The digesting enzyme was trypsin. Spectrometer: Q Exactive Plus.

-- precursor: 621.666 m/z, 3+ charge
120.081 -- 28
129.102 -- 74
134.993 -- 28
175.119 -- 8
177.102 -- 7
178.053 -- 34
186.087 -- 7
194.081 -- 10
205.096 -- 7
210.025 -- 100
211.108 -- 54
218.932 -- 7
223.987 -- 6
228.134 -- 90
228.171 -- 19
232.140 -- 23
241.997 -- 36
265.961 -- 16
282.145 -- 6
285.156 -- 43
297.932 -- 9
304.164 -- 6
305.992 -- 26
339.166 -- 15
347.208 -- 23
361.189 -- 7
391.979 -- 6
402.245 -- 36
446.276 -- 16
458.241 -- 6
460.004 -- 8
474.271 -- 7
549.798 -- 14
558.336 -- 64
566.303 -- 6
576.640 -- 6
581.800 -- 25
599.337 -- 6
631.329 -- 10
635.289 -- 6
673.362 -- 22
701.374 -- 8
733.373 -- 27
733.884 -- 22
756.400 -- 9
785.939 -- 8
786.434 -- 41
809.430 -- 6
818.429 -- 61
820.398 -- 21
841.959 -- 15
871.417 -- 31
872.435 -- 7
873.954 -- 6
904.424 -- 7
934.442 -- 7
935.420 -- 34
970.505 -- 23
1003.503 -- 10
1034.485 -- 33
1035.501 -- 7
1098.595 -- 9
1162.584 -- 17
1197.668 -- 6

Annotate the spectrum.
175.119 -> y1+ +R, 232.140 -> y2+ +G, 402.245 -> y4+ +GI, 558.336 -> y6+ +GV, 673.362 -> y7+ +D, 820.398 -> y8+ +M[Oxidation], 935.420 -> y9+ +N[Deamidated], 1034.485 -> y10+ +V, 1162.584 -> y11+ +K, 581.800 -> y11++, 631.329 -> y12++ +V, 733.373 -> y14++ +GF, 818.429 -> y16++ +GL, 228.134 -> b2+ +VQ, 285.156 -> b3+ +G, 756.400 -> y8-CH4SO+, 1098.595 -> y11-CH4SO+, 549.798 -> y11-CH4SO++, 599.337 -> y12-CH4SO++, 701.374 -> y14-CH4SO++, 786.434 -> y16-CH4SO++, 809.430 -> y16-H2O++, 211.108 -> b2-NH3+, 177.102 -> internal-GF-CO, 186.087 -> internal-QG, 205.096 -> internal-GF, 228.171 -> internal-VK, 304.164 -> internal-GFV, 120.081 -> immonium F

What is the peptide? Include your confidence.
VQGLGFVKVN[Deamidated]M[Oxidation]DGVGIGR (confidence 98%)

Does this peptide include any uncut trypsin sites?
The chain stayed uncut after K8, which makes 1.

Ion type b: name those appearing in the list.
b2 and b3.

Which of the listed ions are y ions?
y1, y2, y4, y6, y7, y8, y9, y10, y11, y12, y14 and y16.

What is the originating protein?
Auxin-responsive protein IAA12 (IAA12, Q38830), residues 121 to 138; it is shared, with other genes numbering 3.